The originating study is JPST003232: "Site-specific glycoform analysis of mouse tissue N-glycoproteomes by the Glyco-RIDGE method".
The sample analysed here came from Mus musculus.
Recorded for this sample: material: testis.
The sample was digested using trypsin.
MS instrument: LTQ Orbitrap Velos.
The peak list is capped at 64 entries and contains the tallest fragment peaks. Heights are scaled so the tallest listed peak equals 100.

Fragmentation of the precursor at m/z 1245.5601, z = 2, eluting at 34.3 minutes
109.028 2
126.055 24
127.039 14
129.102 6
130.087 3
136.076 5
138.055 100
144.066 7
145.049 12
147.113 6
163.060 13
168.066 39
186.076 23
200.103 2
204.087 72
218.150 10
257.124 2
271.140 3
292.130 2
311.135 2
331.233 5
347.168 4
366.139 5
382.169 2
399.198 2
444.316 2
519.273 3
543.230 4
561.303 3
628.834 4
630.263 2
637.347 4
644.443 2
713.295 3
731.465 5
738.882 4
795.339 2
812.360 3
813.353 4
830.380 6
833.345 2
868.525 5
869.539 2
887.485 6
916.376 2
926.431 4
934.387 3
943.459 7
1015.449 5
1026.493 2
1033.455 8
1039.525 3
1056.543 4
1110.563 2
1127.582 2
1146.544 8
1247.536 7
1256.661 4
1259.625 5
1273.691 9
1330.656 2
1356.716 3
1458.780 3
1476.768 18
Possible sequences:
1. YQN[Glycan:HexNAc2Hex5]HSTVIIAK (90%)
Calculated monoisotopic mass: 2489.1055 Da; Precursor mass error: +0.1 ppm; Share of listed intensity explained: 70%; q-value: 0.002; Protein match: Protein disulfide-isomerase-like protein of the testis (Pdilt, Q9DAN1); Species: Mus musculus; Order taken from the database: Y1-Q2, T6-V7
Peak annotations: 129.10 (y_1-H2O), 130.09 (y_1-NH3), 136.08 (immonium Y), 138.06 (oxonium HexNAc fragment), 144.07 (oxonium HexNAc fragment), 147.11 (y_1), 168.07 (oxonium HexNAc-2H2O), 186.08 (oxonium HexNAc-H2O), 204.09 (oxonium HexNAc), 218.15 (y_2), 292.13 (b_2), 331.23 (y_3), 366.14 (oxonium HexHexNAc), 444.32 (y_4), 543.23 (b_4), 630.26 (b_5), 637.35 (Y0++), 713.30 (b_6-H2O), 731.47 (y_7), 738.88 (Y1++), 812.36 (b_7-H2O), 813.35 (b_7-NH3), 830.38 (b_7), 868.53 (y_8), 926.43 (b_8-NH3), 943.46 (b_8), 1039.53 (b_9-NH3), 1056.54 (b_9), 1110.56 (b_10-NH3), 1127.58 (b_10), 1273.69 (Y0), 1476.77 (Y1)